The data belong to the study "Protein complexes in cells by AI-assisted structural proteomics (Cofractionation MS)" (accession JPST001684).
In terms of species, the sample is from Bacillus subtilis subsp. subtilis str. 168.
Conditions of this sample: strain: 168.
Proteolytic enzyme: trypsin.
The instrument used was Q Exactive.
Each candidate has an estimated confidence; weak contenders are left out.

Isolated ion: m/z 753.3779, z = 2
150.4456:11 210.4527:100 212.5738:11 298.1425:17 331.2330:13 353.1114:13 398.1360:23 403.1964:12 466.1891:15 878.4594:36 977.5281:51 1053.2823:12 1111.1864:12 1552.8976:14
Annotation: y3 at 331.2330; b4-H2O at 398.1360; y8 at 878.4594; y9 at 977.5281
Best match: EGDNIVGFDVELAK
Certainty: 60%
Measured neutral mass: 1504.741 Da